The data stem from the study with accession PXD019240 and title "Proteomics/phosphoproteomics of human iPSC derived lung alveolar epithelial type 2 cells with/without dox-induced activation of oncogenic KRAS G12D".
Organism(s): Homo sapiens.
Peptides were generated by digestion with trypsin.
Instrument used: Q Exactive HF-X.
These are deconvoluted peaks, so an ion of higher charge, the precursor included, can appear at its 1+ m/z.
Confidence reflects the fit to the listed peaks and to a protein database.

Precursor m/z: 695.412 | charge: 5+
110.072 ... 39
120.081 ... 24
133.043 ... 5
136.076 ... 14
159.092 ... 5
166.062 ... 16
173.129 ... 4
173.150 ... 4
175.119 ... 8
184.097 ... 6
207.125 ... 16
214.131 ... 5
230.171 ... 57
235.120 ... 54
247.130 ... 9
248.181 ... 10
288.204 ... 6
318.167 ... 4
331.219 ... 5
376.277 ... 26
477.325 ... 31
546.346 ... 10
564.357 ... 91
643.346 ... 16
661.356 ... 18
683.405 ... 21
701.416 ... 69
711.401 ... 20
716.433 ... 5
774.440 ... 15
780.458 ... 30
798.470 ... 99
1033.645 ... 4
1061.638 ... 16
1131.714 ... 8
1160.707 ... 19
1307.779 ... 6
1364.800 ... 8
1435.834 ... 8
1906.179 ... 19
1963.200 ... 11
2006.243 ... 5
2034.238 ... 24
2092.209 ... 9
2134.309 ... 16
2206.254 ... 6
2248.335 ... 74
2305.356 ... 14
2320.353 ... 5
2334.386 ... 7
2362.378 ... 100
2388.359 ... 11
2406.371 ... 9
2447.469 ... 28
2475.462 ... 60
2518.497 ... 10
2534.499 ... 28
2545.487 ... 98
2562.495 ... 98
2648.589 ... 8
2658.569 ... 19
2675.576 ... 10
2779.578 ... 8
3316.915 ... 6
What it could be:
1. [TMT6plex]-TTTGNK[TMT6plex]VFGALK[TMT6plex]GAVDGGLSIPHSTK[TMT6plex] (confidence 99%)
Formula: C144[13C]16H266N36[15N]4O44 | Matched intensity: 84% | Bonds covered: 19 of 25 | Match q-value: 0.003 | From protein: Large ribosomal subunit protein uL18 (RPL5, P46777) | Protein's organism: Homo sapiens | Observed mass: 3472.024 Da
What each peak is:
- 2362.378: b18
- 798.470: y5
- 2562.495: b20
- 2545.487: b20-NH3
- 564.357: y3
- 2248.335: b16
- 701.416: y4
- 2475.462: b19
- 230.171: intact tag
- 235.120: internal PH
- 110.072: imm H
- 477.325: y2
- 780.458: y5-H2O
- 2534.499: a20
- 2447.469: a19
- 376.277: y1
- 2034.238: b14
- 120.081: imm F
- 683.405: y4-H2O
- 711.401: y12-H2O^2+
- 1906.179: b12
- 2658.569: b21-NH3
- 1160.707: b7
- 207.125: internal PH-CO
- 1061.638: b6
- 2305.356: b17
- 1963.200: b13
- 546.346: y3-H2O
- 2675.576: b21
- 2092.209: y17-NH3
- 1435.834: b10
- 1364.800: b9
- 2334.386: a18
- 1307.779: b8
- 2006.243: a14
- 331.219: b1
- 1033.645: a6